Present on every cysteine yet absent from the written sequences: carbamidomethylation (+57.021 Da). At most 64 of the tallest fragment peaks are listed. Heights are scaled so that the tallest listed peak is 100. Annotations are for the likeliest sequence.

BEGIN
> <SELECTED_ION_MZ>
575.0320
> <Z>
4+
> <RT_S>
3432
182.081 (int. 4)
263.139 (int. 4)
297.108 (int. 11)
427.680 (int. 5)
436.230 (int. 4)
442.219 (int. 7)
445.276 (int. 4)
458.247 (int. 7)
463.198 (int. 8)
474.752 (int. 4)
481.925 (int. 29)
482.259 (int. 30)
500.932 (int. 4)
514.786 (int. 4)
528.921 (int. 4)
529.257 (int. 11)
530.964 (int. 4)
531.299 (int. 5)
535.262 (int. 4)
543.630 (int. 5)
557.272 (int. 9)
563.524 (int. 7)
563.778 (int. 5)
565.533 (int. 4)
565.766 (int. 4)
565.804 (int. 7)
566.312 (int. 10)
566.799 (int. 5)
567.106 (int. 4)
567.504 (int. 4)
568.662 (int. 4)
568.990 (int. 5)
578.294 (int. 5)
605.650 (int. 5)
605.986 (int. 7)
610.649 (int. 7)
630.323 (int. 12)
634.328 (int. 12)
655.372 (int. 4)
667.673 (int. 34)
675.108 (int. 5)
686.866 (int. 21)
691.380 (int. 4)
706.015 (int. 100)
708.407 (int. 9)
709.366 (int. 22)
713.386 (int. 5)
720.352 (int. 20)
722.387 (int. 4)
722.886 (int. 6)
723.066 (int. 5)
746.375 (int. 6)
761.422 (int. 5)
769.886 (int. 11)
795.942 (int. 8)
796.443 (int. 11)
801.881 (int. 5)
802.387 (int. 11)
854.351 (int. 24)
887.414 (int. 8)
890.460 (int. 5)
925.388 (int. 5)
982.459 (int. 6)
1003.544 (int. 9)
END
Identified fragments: 182.081 [y1 +Y], 297.108 [y2 +D], 854.351 [y8], 427.680 [y8^2], 925.388 [y9 +A], 463.198 [y9^2], 565.804 [b9^2], 630.323 [b10^2 +E], 686.866 [b11^2 +L], 458.247 [b11^3], 722.387 [b12^2 +A], 481.925 [b12^3], 500.932 [b13^3 +G], 543.630 [b14^3 +K], 605.650 [b16^3 +EG], 667.673 [b18^3 +GE], 706.015 [b19^3 +D], 436.230 [b7-NH3^2], 713.386 [b12-H2O^2], 482.259 [b12^3 M+1], 605.986 [b16^3 M+1], 722.886 [b12^2 M+1]
Shortlist:
- VRRSIEM[Oxidation]LEELAGKEGGEDY	strong
Molecular formula: C96H157N27O36S | Source protein: Heat shock protein 90C (HSP90C, Q66T67) | Position in protein: 468-487 | Residues whose order the peaks leave open: V1-E9, E15-G16, G17-E18

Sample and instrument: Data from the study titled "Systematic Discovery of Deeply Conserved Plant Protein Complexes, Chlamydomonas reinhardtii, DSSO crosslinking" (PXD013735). The analysed material came from Chlamydomonas reinhardtii. Sample details: run type: fraction series; strain: UTEX 90; material: whole-cell native extract; treatment: DSSO crosslinking (0.5 mM, 1 hour); extract: size exclusion chromatography fraction of native extract; fraction: SEC fraction 19. The peptides come from proteins digested with chymotrypsin. Fragmentation by CID; spectra measured on Orbitrap Fusion Lumos.